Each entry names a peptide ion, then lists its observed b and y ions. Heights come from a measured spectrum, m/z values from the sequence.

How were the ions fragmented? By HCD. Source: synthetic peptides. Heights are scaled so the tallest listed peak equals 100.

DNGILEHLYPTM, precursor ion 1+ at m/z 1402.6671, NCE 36
    230.08, 4 [b2]
    251.11, 2 [y2]
    287.10, 21 [b3]
    348.16, 11 [y3]
    400.18, 23 [b4]
    511.22, 13 [y4]
    513.27, 9 [b5]
    624.31, 4 [y5]
    642.31, 15 [b6]
    761.37, 16 [y6]
    779.37, 100 [b7]
    890.41, 2 [y7]
    892.45, 69 [b8]
    1055.52, 32 [b9]

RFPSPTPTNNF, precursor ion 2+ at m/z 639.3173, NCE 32
    166.09, 10 [y1]
    280.13, 7 [y2]
    304.18, 12 [b2]
    394.17, 2 [y3]
    442.73, 2 [b8^2]
    488.26, 23 [b4]
    495.22, 2 [y4]
    499.76, 2 [b9^2]
    556.78, 3 [b10^2]
    592.27, 19 [y5]
    686.36, 100 [b6]
    790.37, 4 [y7]
    884.46, 17 [b8]
    974.46, 2 [y9]
    998.51, 22 [b9]
    1112.55, 5 [b10]

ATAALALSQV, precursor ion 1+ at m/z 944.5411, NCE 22
    246.14, 3 [y2]
    315.17, 7 [b4]
    333.18, 5 [y3]
    428.25, 24 [b5]
    446.26, 11 [y4]
    499.29, 90 [b6]
    517.30, 19 [y5]
    612.37, 100 [b7]
    630.38, 11 [y6]
    699.40, 43 [b8]
    701.42, 5 [y7]
    772.46, 3 [y8]
    827.46, 32 [b9]

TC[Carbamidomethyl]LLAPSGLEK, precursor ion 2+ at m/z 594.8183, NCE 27
    147.11, 2 [y1]
    262.09, 96 [b2]
    276.16, 3 [y2]
    375.17, 63 [b3]
    446.26, 2 [y4]
    488.25, 16 [b4]
    533.29, 3 [y5]
    544.29, 9 [y10^2]
    559.29, 10 [b5]
    630.35, 100 [y6]
    701.38, 93 [y7]
    814.47, 99 [y8]
    927.55, 100 [y9]
    1087.58, 2 [y10]

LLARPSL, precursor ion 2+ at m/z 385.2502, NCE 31
    132.10, 3 [y1]
    219.13, 2 [y2]
    227.18, 3 [b2]
    316.19, 15 [y3]
    454.31, 1 [b4]
    472.29, 5 [y4]
    543.32, 100 [y5]
    638.40, 2 [b6]
    656.41, 54 [y6]

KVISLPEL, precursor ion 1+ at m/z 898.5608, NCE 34
    228.17, 8 [b2]
    261.14, 3 [y2]
    341.25, 32 [b3]
    358.20, 77 [y3]
    428.29, 30 [b4]
    471.28, 12 [y4]
    541.37, 100 [b5]
    558.31, 1 [y5]
    638.42, 3 [b6]
    767.47, 5 [b7]